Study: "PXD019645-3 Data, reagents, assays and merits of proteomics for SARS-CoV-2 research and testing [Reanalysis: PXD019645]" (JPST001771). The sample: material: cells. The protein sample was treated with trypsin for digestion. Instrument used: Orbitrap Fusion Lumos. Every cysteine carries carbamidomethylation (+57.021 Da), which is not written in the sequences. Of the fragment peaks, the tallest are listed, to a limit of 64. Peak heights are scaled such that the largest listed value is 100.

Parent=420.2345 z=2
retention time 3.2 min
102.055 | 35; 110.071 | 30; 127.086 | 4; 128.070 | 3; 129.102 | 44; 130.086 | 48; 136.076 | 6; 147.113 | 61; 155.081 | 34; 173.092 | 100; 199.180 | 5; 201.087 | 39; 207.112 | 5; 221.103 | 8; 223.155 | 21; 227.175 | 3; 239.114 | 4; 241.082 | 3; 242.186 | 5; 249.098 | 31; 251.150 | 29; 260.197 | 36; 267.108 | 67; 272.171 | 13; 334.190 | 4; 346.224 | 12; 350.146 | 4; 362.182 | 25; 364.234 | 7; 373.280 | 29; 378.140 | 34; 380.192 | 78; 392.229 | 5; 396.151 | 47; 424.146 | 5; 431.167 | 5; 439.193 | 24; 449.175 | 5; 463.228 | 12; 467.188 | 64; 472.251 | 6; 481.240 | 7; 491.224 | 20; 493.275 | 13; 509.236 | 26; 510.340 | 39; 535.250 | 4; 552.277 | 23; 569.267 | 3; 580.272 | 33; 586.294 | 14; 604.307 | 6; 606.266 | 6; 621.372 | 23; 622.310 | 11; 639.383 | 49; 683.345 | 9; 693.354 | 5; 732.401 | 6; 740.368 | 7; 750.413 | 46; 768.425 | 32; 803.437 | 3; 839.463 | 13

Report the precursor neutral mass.
Result 838.454 Da; calc: (m/z − 1.00728) × 2.

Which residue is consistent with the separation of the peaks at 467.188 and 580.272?
Observed 113.084, residue mass 113.084, matched to leucine or isoleucine (L/I).

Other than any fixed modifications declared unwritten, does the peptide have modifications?
The answer is no.

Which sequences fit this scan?
AEEHILK (99%)

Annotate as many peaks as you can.
147.11 = y(1), 260.20 = y(2), 373.28 = y(3), 510.34 = y(4), 639.38 = y(5), 768.43 = y(6), 201.09 = b(2), 467.19 = b(4), 580.27 = b(5), 693.35 = b(6), 129.10 = y(1)-H2O, 130.09 = y(1)-NH3, 242.19 = y(2)-H2O, 621.37 = y(5)-H2O, 750.41 = y(6)-H2O, 449.18 = b(4)-H2O, 173.09 = a(2), 439.19 = a(4), 552.28 = a(5), 839.46 = precursor, 199.18 = int(IL-CO), 223.16 = int(HI-CO), 227.18 = int(IL), 239.11 = int(EH-CO), 249.10 = int(EH-H2O), 251.15 = int(HI), 267.11 = int(EH), 362.18 = int(EHI-H2O), 364.23 = int(HIL), 378.14 = int(EEH-H2O), 380.19 = int(EHI), 396.15 = int(EEH), 493.28 = int(EHIL), 509.24 = int(EEHI), 102.06 = immonium E, 110.07 = immonium H